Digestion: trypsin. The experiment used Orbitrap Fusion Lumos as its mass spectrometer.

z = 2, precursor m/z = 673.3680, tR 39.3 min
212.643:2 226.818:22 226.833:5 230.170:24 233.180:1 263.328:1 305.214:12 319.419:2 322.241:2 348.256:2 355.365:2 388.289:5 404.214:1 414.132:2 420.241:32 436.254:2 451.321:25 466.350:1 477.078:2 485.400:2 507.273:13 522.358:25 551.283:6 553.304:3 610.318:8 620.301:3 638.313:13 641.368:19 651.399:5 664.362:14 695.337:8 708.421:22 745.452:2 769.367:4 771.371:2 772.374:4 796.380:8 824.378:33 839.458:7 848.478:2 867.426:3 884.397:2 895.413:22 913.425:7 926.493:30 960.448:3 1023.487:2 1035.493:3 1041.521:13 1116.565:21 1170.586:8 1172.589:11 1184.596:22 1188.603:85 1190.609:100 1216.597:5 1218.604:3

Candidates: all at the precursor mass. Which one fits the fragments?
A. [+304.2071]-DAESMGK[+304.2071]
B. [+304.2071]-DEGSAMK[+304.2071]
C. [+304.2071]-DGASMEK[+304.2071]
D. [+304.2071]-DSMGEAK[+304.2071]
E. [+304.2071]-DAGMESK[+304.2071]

Choice D, [+304.2071]-DSMGEAK[+304.2071].

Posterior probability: 0.99
Fragment assignments:
305.214 whole tag
420.241 b1
451.321 y1
507.273 b2
522.358 y2
610.318 a3
620.301 b3-18
638.313 b3
651.399 y3
664.362 prec-18(2+)
695.337 b4
708.421 y4
796.380 a5
824.378 b5
839.458 y5
895.413 b6
926.493 y6